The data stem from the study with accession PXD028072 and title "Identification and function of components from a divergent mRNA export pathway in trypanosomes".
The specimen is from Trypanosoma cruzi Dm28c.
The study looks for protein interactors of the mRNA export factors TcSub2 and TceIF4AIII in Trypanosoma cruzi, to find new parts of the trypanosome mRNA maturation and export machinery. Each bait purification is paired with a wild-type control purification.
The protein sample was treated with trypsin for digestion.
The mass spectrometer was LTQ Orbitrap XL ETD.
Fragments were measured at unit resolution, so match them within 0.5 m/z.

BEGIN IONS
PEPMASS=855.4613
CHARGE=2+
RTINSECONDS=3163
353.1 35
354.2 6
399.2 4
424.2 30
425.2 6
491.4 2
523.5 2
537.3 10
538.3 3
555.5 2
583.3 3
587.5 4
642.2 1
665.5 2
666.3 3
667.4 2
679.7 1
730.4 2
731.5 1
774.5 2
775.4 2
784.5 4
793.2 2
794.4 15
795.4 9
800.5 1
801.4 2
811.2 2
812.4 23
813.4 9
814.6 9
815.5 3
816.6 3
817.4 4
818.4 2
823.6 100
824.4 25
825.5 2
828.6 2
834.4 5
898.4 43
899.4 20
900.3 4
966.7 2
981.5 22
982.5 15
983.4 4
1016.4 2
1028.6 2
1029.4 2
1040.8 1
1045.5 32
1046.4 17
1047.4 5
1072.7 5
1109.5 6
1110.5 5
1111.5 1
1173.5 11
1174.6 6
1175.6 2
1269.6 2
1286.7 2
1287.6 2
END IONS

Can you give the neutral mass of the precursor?
Computed: 1708.908 Da. Method: (m/z − 1.00728) × 2.

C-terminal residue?
Arginine, written R.

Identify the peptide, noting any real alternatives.
1. [Gln->pyro-Glu]-QLQALKFPAM[Oxidation]AIHSR (very high)

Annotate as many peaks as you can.
898.4	y8+
353.1	b3+
1045.5	y9+
424.2	b4+
812.4	b7+
899.4	y8+ isotope
1046.4	y9+ isotope
794.4	b7-H2O+
1173.5	y10+
537.3	b5+
795.4	b7-H2O+ isotope
813.4	b7+ isotope
1174.6	y10+ isotope
425.2	b4+ isotope
1109.5	b10-H2O+
354.2	b3+ isotope
399.2	y3+
583.3	y5+
538.3	b5+ isotope
730.4	y6+
1028.6	y9-NH3+

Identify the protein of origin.
RNA helicase (TCDM_04204, V5B1V6), residues 302 to 316.

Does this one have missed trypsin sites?
After K6; 1 in total.

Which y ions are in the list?
y3, y5, y6, y8, y9 and y10.

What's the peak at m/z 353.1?
m/z 353.1 is due to b3+, that is, the first 3 residues (QLQ), charge 1+.